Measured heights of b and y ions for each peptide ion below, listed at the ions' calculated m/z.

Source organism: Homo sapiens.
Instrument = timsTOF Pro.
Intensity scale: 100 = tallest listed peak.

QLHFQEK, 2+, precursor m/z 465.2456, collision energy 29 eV
276.155	73	y(2)+
379.209	100	b(3)+
404.214	55	y(3)+
526.277	51	b(4)+
551.282	71	y(4)+
688.341	32	y(5)+
801.425	53	y(6)+

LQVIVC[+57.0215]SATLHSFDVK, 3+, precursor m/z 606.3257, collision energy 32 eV
242.150	100	b(2)+
246.181	23	y(2)+
341.218	57	b(3)+
361.208	34	y(3)+
423.229	17	y(7)++
454.302	38	b(4)+
508.277	26	y(4)+
509.272	29	y(9)++
552.788	31	y(10)++
553.371	21	b(5)+
595.309	55	y(5)+
632.803	34	y(11)++
682.337	61	y(12)++
732.367	29	y(6)+
738.879	34	y(13)++
788.414	35	y(14)++
835.932	22	b(15)++
845.452	31	y(7)+
871.471	16	b(8)+
946.499	29	y(8)+
972.518	22	b(9)+
1017.536	36	y(9)+
1104.568	35	y(10)+
1264.599	15	y(11)+
1363.667	27	y(12)+
1476.752	2	y(13)+

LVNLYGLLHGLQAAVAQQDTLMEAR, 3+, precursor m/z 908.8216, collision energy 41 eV
327.203	49	b(3)+
440.287	48	b(4)+
603.350	70	b(5)+
661.385	59	b(12)++
696.904	93	b(13)++
702.351	77	y(13)++
835.398	46	y(7)+
963.456	50	y(8)+
1091.515	41	y(9)+
1162.552	53	y(10)+
1256.652	100	y(23)++
1261.620	58	y(11)+
1403.695	21	y(13)+
1562.905	20	b(15)+

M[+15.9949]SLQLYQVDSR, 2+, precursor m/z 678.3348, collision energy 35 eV
348.159	100	b(3)+
377.178	70	y(3)+
589.301	90	b(5)+
604.305	82	y(5)+
767.368	70	y(6)+
880.423	79	b(7)+
880.452	64	y(7)+
1008.511	59	y(8)+
1208.627	53	y(10)+

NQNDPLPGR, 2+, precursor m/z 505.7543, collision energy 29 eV
329.193	37	y(3)+
357.152	34	b(3)+
442.277	38	y(4)+
472.179	18	b(4)+
539.330	100	y(5)+
569.231	31	b(5)+
654.357	28	y(6)+
768.400	25	y(7)+
896.458	12	y(8)+